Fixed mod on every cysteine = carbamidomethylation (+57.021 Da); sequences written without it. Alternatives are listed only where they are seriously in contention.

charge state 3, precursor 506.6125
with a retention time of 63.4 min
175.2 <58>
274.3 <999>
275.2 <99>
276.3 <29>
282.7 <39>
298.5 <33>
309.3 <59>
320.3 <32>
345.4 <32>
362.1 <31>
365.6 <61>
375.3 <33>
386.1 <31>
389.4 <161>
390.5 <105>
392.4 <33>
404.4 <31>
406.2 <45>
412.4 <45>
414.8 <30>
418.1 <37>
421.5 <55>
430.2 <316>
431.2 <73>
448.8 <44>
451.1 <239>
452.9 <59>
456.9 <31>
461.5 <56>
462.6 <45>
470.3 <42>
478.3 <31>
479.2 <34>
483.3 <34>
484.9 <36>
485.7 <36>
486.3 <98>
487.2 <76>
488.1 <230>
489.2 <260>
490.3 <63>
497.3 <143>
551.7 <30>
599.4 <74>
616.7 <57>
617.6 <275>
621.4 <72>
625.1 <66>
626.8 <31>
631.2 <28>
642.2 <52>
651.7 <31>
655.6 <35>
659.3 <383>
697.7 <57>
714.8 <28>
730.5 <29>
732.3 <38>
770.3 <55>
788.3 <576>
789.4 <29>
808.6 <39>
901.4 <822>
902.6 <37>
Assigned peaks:
ion	m/z
y1	175.2
y2	274.3
y3	389.4
y5	617.6
y6	730.5
y7^2+	430.2
b4	489.2
b6	659.3
b7	788.3
b8	901.4
b8^2+	451.1
y4-18	486.3
y5-18	599.4
b4 isotope	490.3
b7 isotope	789.4
b8 isotope	902.6
Best candidate: FELVGLELLN(+0.98)DVR [0.98]
Monoisotopic mass: 1516.8137 Da
Cleavages seen: 7 of 12
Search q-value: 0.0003
Precursor neutral mass: 1516.816 Da

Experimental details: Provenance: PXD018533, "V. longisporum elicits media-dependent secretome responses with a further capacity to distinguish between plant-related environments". Sample source (organism): Verticillium longisporum. Experimental condition: strain: Vl43; material: culture supernatant (exoproteome); medium: simulated xylem medium; time: 4 days in test medium after 4 days pre-culture. The digest was prepared with trypsin. Measured on LTQ Orbitrap Velos (CID). Fragments were measured at unit resolution, so match them within 0.5 m/z.